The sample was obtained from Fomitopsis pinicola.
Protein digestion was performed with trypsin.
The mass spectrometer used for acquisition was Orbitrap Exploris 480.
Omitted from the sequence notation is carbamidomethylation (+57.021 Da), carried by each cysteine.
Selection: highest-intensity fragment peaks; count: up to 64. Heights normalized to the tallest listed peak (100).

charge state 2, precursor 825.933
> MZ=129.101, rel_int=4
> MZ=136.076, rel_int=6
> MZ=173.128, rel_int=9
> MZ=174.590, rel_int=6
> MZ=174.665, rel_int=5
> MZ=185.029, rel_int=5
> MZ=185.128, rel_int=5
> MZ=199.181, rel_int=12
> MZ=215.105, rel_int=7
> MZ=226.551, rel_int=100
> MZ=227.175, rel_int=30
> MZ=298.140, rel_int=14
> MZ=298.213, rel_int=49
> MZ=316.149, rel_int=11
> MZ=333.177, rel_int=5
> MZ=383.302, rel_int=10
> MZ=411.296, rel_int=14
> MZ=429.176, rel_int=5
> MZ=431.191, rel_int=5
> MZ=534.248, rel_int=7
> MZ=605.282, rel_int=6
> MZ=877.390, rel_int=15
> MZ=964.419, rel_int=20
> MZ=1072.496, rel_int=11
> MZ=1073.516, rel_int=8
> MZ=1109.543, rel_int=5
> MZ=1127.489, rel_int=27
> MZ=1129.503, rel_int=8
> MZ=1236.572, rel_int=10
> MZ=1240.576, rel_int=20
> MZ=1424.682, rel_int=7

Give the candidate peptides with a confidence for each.
#1 ILAILYSGGSAAEEEK | 0.99

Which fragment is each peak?
- b3+, 298.213
- b2+, 227.175
- y11+, 1127.489
- y10+, 964.419
- y12+, 1240.576
- y9+, 877.390
- b4+, 411.296
- a2+, 199.181
- a4+, 383.302
- y4+, 534.248
- y14+, 1424.682
- y5+, 605.282
- immonium Y, 136.076
- int LA, 185.128
- y1-H2O+, 129.101

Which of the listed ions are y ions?
y4, y5, y9, y10, y11, y12 and y14.

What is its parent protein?
Formate dehydrogenase (FOMPIDRAFT_1039841, S8G416, Fomitopsis schrenkii), residues 3 to 18.